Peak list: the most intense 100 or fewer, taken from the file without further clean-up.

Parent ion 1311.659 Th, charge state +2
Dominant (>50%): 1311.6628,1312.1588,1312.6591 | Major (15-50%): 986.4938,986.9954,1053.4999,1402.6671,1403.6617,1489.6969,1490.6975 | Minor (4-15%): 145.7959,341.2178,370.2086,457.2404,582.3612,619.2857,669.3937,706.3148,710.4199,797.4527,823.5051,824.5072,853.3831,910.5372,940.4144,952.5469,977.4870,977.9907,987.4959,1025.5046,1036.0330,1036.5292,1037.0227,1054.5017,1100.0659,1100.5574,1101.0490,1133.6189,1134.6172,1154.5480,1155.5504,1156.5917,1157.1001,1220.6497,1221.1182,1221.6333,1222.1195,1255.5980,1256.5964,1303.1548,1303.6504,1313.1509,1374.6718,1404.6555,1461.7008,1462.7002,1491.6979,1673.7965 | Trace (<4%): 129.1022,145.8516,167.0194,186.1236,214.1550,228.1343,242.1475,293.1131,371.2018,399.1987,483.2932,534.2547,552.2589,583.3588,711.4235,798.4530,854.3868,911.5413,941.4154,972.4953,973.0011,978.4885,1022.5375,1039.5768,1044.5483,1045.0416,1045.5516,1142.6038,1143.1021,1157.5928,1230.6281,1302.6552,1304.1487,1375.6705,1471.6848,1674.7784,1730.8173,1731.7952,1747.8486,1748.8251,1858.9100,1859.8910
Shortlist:
1. (+42.01)-AERGYSFSLTTFSPSGKLVQIEY, 99%
Calculated monoisotopic mass: 2621.3013 Da; Intensity explained: 82%; Bonds covered: 18 of 22; Protein match: Proteasome subunit alpha type-2 (PSMA2, P25787); Protein positions: 2-24
Fragment assignments: 552.2589 y4+ | 1133.6189 y10+ | 1220.6497 y11+ | 399.1987 b3+ | 619.2857 b5+ | 706.3148 b6+ | 853.3831 b7+ | 940.4144 b8+ | 1053.4999 b9+ | 1154.5480 b10+ | 1255.5980 b11+ | 1402.6671 b12+ | 1489.6969 b13+ | 1673.7965 b15+ | 1730.8173 b16+ | 1858.9100 b17+ | 986.4938 b18++ | 1036.0330 b19++ | 1100.0659 b20++ | 1156.5917 b21++ | 1221.1182 b22++ | 293.1131 y2-H2O+ | 534.2547 y4-H2O+ | 1471.6848 b13-H2O+ | 977.4870 b18-H2O++ | 371.2018 a3+ | 1025.5046 a9+ | 1374.6718 a12+ | 1461.7008 a13+ | 1302.6552 parent-H2O++ | 1303.1548 parent-NH3++ | 1311.6628 parent++ | 186.1236 int GK | 214.1550 int QI-CO | 228.1343 int VQ | 242.1475 int QI | 341.2178 int LVQ | 370.2086 int PSGK | 483.2932 int PSGKL | 582.3612 int PSGKLV | 854.3868 b7+ M+1 | 941.4154 b8+ M+1 | 977.9907 b18-H2O++ M+1 | 978.4885 b18-H2O++ M+2 | 986.9954 b18++ M+1 | 987.4959 b18++ M+2 | 1036.5292 b19++ M+1 | 1037.0227 b19++ M+2 | 1054.5017 b9+ M+1 | 1134.6172 y10+ M+1 | 1155.5504 b10+ M+1 | 1157.1001 b21++ M+1 | 1157.5928 b21++ M+2 | 1256.5964 b11+ M+1 | 1303.6504 parent-NH3++ M+1 | 1304.1487 parent-NH3++ M+2 | 1312.1588 parent++ M+1 | 1312.6591 parent++ M+2 | 1313.1509 parent++ M+3 | 1375.6705 a12+ M+1 | 1403.6617 b12+ M+1 | 1404.6555 b12+ M+2 | 1462.7002 a13+ M+1 | 1490.6975 b13+ M+1 | 1491.6979 b13+ M+2

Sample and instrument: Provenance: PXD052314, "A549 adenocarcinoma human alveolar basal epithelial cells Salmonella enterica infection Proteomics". Species listed for the study: Escherichia coli and Homo sapiens. Conditions of this sample: strain: A549; material: cells. Peptides analyzed as is, no protease digest. Spectra from Orbitrap Exploris 480, fragmentation method HCD.